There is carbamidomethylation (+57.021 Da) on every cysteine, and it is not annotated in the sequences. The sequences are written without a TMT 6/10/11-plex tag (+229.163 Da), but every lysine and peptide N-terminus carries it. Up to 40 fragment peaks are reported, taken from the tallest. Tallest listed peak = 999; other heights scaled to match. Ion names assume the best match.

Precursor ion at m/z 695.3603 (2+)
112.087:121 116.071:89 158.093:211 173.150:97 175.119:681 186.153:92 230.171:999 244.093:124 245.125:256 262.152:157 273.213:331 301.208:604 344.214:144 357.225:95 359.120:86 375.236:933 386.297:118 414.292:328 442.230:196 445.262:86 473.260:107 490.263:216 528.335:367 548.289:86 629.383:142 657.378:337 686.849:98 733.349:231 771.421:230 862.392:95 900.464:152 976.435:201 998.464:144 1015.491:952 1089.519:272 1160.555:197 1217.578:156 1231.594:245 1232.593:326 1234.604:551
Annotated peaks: 230.171: whole tag, 1015.491: b7, 375.236: y3, 175.119: y1, 301.208: b1, 528.335: b3, 657.378: b4, 273.213: a1, 414.292: b2, 1089.519: y9, 245.125: y2-NH3, 733.349: y6, 771.421: b5, 490.263: y4, 158.093: y1-NH3, 976.435: y8, 262.152: y2, 900.464: b6, 998.464: b7-NH3, 629.383: a4, 244.093: internal NE, 112.087: imm R-NH3, 386.297: a2, 686.849: precursor-NH3(2+), 357.225: y3-H2O, 862.392: y7, 359.120: internal NED
Top hit: ALNENEDISR (confidence 0.99)
PTMs: only the fixed ones
Chemical formula: C54[13C]4H97N16[15N]O22
Backbone bonds with an ion: 9 of 9
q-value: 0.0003
Protein match: Vacuolar protein-sorting-associated protein 46 (DID2, P69771)
Position in protein: 44-53
Neutral mass: 1388.706 Da

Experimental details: organism=Saccharomyces cerevisiae. Peptides were generated by digestion with trypsin. Mass spectrometer: Q Exactive.